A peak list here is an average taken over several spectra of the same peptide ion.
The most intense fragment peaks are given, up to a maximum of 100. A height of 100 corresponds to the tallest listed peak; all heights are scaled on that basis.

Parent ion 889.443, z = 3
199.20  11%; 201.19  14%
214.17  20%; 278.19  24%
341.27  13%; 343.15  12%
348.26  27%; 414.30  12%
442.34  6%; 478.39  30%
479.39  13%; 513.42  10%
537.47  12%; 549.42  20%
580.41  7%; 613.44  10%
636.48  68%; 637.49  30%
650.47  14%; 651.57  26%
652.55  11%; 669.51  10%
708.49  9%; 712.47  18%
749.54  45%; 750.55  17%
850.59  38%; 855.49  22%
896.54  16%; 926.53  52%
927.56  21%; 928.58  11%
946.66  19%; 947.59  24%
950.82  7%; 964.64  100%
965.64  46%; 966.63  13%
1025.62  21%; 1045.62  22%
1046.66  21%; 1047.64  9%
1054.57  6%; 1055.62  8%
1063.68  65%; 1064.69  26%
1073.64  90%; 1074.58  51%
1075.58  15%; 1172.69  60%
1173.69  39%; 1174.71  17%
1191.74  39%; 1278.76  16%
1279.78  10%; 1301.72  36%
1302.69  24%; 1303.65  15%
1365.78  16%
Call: FEALAAHDAFVESSGAVNTISASLMK (confidence 99%)
Monoisotopic mass: 2665.3058 Da; Cleavages seen: 16 of 25
Fragment assignments: {"278.19": "y2", "478.39": "y4", "549.42": "y5", "636.48": "y6", "749.54": "y7", "850.59": "y8", "964.64": "y9", "1063.68": "y10", "1191.74": "y12", "1278.76": "y13", "1365.78": "y14", "348.26": "b3", "855.49": "b8", "926.53": "b9", "1073.64": "b10", "537.47": "b10++", "1172.69": "b11", "1301.72": "b12", "651.57": "b12++", "946.66": "y9-H2O", "947.59": "y9-NH3", "1055.62": "b10-H2O", "950.82": "b19-H2O++", "712.47": "a7 or y21+++", "1045.62": "y10-H2O or a10", "637.49": "y6 13C", "750.55": "y7 13C", "927.56": "b9 13C", "965.64": "y9 13C", "1064.69": "y10 13C", "1074.58": "b10 13C", "1173.69": "b11 13C", "1279.78": "y13 13C", "1302.69": "b12 13C"}

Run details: The biological material was derived from Zea mays. Frag. method: HCD. Fragment masses are of low resolution, good to about 0.5 m/z.